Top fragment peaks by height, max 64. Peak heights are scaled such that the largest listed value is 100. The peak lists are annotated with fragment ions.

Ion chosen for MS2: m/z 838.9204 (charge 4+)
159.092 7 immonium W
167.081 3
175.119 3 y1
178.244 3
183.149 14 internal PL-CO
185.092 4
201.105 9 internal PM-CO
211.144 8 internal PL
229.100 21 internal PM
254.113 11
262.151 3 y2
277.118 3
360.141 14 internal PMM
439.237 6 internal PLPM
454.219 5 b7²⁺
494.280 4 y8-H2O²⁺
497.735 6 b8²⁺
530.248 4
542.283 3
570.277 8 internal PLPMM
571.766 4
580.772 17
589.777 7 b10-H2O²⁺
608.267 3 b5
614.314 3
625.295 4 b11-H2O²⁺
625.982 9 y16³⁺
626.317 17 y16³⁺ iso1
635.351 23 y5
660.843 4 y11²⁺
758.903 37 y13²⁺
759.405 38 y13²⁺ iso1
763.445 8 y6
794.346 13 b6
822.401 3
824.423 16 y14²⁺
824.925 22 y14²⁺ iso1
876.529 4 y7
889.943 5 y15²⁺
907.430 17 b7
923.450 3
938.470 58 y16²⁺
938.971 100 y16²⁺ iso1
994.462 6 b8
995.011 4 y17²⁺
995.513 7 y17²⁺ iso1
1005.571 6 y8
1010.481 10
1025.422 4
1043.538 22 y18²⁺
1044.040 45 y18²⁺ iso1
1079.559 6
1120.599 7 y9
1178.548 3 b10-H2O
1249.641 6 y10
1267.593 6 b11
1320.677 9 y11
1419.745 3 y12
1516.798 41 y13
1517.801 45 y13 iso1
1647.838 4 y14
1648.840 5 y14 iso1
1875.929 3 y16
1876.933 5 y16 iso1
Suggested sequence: NDKSYWLSTTAPLPMMPVAEDEIKPYISR
Posterior probability: 99%
Modified residues: none; Bonds covered: 20 of 28; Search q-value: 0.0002; From protein: Collagen alpha-2(IV) chain (COL4A2, P08572); Order not fixed by the main ion series: N1-Y5, T9-A11, P25-I27

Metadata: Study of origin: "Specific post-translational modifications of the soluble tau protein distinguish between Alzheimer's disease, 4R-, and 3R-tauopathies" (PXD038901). organism=Homo sapiens. Recorded for this sample: material: post mortem brain cortex. The protease used was trypsin. Instrument: Orbitrap Fusion Lumos (fragmentation by HCD).